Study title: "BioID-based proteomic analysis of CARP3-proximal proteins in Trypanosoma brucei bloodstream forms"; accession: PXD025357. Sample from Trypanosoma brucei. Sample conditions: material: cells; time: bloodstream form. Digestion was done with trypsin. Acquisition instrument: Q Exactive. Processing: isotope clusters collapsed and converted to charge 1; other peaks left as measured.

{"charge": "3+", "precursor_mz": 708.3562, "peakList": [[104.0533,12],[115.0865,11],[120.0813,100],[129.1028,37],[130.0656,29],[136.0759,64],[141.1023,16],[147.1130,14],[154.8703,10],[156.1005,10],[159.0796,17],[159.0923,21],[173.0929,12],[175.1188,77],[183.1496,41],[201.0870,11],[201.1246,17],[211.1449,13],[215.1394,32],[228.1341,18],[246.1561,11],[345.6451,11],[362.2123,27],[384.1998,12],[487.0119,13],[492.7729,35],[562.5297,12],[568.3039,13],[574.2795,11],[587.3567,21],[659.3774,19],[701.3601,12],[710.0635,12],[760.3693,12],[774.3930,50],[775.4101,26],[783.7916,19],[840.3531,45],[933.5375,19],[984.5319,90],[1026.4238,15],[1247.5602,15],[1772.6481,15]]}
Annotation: immonium F at 120.0813, y8 at 984.5319, y1 at 175.1188, y6 at 774.3930, b7 at 840.3531, LP-CO internal at 183.1496, y8^2+ at 492.7729, immonium W at 159.0923, y5 at 659.3774, b8 at 1026.4238, LP internal at 211.1449
Assignment: [Gln->pyro-Glu]-QEFSHVEWLPIDEIIER (strong)
Mods: cyclisation to pyroglutamate on the N-terminus | Formula: C98H143N23O30 | Intensity explained: 47% | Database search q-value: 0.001 | From protein: NUDIX hydrolase, conserved (Tb05.45E22.680, Q57Z14) | Residues: 124-140 | Taxon: Trypanosoma brucei